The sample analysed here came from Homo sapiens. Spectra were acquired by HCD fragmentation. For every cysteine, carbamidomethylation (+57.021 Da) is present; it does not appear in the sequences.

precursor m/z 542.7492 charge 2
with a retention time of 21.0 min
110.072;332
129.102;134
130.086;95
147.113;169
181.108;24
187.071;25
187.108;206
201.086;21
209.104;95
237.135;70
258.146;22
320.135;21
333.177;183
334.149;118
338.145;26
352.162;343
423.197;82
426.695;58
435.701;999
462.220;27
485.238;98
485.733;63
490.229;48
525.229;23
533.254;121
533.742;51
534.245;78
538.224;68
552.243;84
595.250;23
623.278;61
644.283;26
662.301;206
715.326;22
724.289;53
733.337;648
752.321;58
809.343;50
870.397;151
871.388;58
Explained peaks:
* 147.11 = y1
* 333.18 = y3
* 462.22 = y4
* 533.25 = y5
* 662.30 = y6
* 733.34 = y7
* 870.40 = y8
* 435.70 = y8(2+)
* 485.24 = y9(2+)
* 352.16 = b3
* 423.20 = b4
* 552.24 = b5
* 623.28 = b6
* 752.32 = b7
* 809.34 = b8
* 129.10 = y1-H2O
* 130.09 = y1-NH3
* 258.15 = y2-H2O
* 644.28 = y6-H2O
* 715.33 = y7-H2O
* 426.70 = y8-H2O(2+)
* 334.15 = b3-H2O
* 187.11 = a2
* 533.74 = p-H2O(2+)
* 181.11 = internal HA-CO
* 187.07 = internal EG
* 201.09 = internal AE
* 209.10 = internal HA
* 237.14 = internal VH
* 320.14 = internal HAE-H2O
* 338.15 = internal HAE
* 110.07 = imm H
Best hit: DVHAEAEGEK
Reliability: 99%
Modified residues: none; Formula: C44H69N13O19; Mass error: +0.5 ppm; Share of listed intensity explained: 92%; Backbone bonds with an ion: 9 of 9; From protein: Interferon-induced protein with tetratricopeptide repeats 5 (IFIT5, Q13325); Stretches of unproven order: none